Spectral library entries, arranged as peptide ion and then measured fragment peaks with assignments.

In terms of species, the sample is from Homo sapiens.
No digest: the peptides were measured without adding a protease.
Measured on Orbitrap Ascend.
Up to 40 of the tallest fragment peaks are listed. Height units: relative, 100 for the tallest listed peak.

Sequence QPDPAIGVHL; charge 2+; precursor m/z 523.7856
110.07[14%] imm(H)
120.08[21%]
132.10[14%] y1
136.08[10%]
143.12[7%]
166.05[9%]
173.13[11%]
185.17[8%]
189.12[10%]
207.11[69%]
209.09[7%] b2-NH3
213.09[6%]
219.13[13%]
260.11[6%]
269.16[21%] y2
277.09[6%]
353.72[12%] y7++
356.15[6%]
358.19[8%]
421.17[14%] b4-NH3
425.25[26%] y4
492.21[16%] b5-NH3
531.32[7%]
538.34[14%] y5
600.35[10%]
615.30[6%]
706.42[10%] y7
715.37[73%]
726.33[22%]
732.40[7%]
760.40[19%] b8-H2O
813.35[11%]
846.46[6%]
861.46[8%]
897.46[8%] b9-H2O
914.52[21%]
916.39[7%]
932.50[8%]
1028.55[100%]
1045.56[13%]
Match probability: 99%

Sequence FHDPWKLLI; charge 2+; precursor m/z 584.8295
110.07[11%] imm(H)
120.08[30%] imm(F)
129.10[14%]
133.09[7%]
136.08[21%]
159.09[8%] imm(W)
166.09[7%]
184.07[8%]
199.18[10%]
245.19[20%] y2
253.09[11%] int(HD)
257.14[17%] a2
268.11[23%]
284.14[11%] int(PW)
285.13[100%] b2
331.11[9%]
382.15[9%] b3-H2O
389.21[8%]
399.17[9%] int(DPW)
400.16[61%] b3
412.24[12%] int(PWK)
418.30[7%]
445.75[7%]
505.29[18%]
507.31[9%]
525.32[20%] int(PWKL)
527.26[10%] int(DPWK)
622.33[10%]
638.40[18%] int(PWKLL)
640.35[15%]
683.29[20%] b5
753.43[23%]
769.50[42%] y6
811.39[14%] b6
884.52[26%] y7
906.46[69%] b7-H2O
924.47[89%] b7
1021.58[23%] y8
1037.57[66%]
1168.65[73%] precursor
Match probability: 99%

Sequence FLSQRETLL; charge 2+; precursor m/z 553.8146
120.08[27%] imm(F)
132.10[4%] y1
136.08[2%]
166.09[3%]
187.14[2%] int(TL-CO)
215.14[2%] int(TL)
233.16[35%] a2
243.13[2%]
245.19[4%] y2
261.16[8%] b2
430.17[2%]
431.72[3%] b7++
544.81[1%] precursor-H2O++
584.28[2%]
602.29[4%]
604.34[2%]
631.38[3%] y5
687.38[2%]
697.36[2%]
715.37[6%]
728.30[5%]
733.39[6%]
759.44[4%] y6
761.40[3%] b6
817.42[1%]
828.46[3%] y7-H2O
829.45[2%] y7-NH3
834.44[8%] a7
841.39[12%]
844.43[10%] b7-H2O
845.42[3%] b7-NH3
846.47[100%] y7
862.44[23%] b7
929.52[5%]
940.45[3%]
947.53[12%] a8
957.52[3%] b8-H2O
959.56[10%] y8
975.53[14%] b8
1106.62[5%] precursor
Match probability: 99%

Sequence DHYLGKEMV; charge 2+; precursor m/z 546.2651
126.06[17%]
129.10[6%]
132.10[5%]
136.08[6%] imm(Y)
138.06[60%]
144.07[8%]
168.07[10%]
169.13[4%]
186.08[16%]
197.13[6%]
204.09[26%]
205.12[6%]
225.10[6%] a2
243.13[5%]
249.13[5%] y2
253.09[31%] b2
284.16[4%]
383.23[6%]
416.16[10%] b3
442.23[7%]
487.72[5%] b8++
496.76[4%]
523.29[4%]
541.30[8%]
563.29[7%] y5
593.28[5%]
610.32[5%]
628.33[7%]
658.31[6%]
676.37[6%] y6
722.36[5%]
739.36[16%]
757.37[21%]
789.40[5%]
839.43[16%] y7
870.46[8%]
888.47[100%]
1073.51[11%]
1090.65[27%]
1091.51[33%]
Match probability: 99%

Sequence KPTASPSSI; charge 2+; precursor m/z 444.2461
110.07[5%]
118.09[22%]
120.08[76%]
129.10[9%]
132.10[10%] y1
166.09[23%]
173.13[10%]
201.12[7%] y2-H2O
219.13[24%] y2
226.15[5%] b2
254.16[16%]
261.64[7%]
263.10[5%]
280.13[5%]
282.65[8%]
296.15[5%]
304.13[5%]
305.16[6%]
353.67[5%]
362.67[4%]
404.20[6%]
408.24[6%]
426.23[10%]
436.21[5%]
465.26[17%]
485.27[21%] b5
522.28[29%]
581.32[12%]
591.30[13%]
609.31[32%]
651.35[20%] b7-H2O
669.36[25%] b7
695.36[27%]
705.34[6%]
706.33[6%]
723.27[5%]
723.35[88%]
724.34[100%]
738.38[21%] b8-H2O
756.39[44%] b8
Match probability: 95%